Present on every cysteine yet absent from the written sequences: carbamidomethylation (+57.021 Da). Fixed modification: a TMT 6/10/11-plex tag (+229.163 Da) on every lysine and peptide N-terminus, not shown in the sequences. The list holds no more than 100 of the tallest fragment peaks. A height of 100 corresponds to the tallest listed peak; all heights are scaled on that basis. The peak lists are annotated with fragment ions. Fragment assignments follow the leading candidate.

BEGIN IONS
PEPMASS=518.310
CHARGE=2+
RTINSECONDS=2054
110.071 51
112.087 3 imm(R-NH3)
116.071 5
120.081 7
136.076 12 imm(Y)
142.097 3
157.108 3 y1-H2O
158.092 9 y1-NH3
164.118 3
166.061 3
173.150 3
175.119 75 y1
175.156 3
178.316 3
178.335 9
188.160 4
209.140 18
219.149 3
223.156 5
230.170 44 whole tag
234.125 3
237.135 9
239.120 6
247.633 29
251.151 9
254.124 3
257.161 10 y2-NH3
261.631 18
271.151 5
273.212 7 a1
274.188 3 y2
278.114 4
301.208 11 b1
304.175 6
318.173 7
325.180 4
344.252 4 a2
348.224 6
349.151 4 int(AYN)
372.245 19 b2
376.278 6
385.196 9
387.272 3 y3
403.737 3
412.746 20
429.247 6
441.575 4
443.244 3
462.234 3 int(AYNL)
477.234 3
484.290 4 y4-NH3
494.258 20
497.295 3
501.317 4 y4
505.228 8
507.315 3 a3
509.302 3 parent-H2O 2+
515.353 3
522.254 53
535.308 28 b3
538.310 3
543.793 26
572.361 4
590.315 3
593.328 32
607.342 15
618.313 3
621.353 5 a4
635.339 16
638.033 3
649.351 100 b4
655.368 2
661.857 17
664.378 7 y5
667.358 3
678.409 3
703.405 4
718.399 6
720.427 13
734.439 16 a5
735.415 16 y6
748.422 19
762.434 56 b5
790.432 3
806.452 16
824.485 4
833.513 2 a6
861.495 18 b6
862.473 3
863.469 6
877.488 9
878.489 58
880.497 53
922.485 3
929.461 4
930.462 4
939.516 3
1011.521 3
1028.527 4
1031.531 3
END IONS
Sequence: AAYNLVR (0.99)
Calculated mass: 1034.6076 Da
Explained intensity: 40%
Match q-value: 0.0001
Order not shown by the fragments: none

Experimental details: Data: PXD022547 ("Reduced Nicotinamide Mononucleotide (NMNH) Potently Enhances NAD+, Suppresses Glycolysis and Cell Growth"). Sample: Homo sapiens. Sample conditions: material: cultured cells. Proteolysis: trypsin. Instrument: Orbitrap Fusion Lumos; fragmentation: HCD.